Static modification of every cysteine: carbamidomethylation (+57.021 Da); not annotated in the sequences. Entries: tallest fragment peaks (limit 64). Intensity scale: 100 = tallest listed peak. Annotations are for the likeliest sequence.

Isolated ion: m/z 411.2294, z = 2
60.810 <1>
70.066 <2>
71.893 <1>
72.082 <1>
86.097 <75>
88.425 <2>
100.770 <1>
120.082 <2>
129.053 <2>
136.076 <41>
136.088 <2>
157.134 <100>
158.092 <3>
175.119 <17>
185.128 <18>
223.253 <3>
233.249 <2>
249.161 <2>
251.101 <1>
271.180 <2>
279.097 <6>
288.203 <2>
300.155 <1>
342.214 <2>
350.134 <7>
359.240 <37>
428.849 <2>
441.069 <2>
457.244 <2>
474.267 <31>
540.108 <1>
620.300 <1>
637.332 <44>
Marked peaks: a2 at 157.134 | Imm-L/I at 86.097 | y5 at 637.332 | Imm-Y at 136.076 | y3 at 359.240 | y4 at 474.267 | b2 at 185.128 | y1 at 175.119 | int(YDA) at 350.134 | int(YD) at 279.097 | y1-NH3 at 158.092 | y3-NH3 at 342.214 | y2 at 288.203 | y2-NH3 at 271.180 | y4-NH3 at 457.244 | int(YD-CO) at 251.101 | y5-NH3 at 620.300 | int(DAL) at 300.155
Best match: ALYDALR 0.99
Modified residues: none | Elemental formula: C37H60N10O11 | Monoisotopic mass: 820.4443 Da | Precursor error: -0.1 ppm | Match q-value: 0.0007 | From protein: Ysc84 actin-binding domain-containing protein (BJF96_g4041, A0A2J8C6X9) | Species: Verticillium dahliae

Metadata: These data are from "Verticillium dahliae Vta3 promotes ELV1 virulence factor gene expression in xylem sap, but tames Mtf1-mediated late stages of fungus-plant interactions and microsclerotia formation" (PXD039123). Material from Verticillium dahliae JR2 was analysed. Sample details: strain: JR2; material: mycelium; medium: potato dextrose medium; time: 5 days growth; extract: GFP-Trap pull-down eluate. The peptides come from proteins digested with trypsin. Instrument = Q Exactive HF. Fragment m/z values are singly charged equivalents where a charge could be assigned, and as recorded otherwise.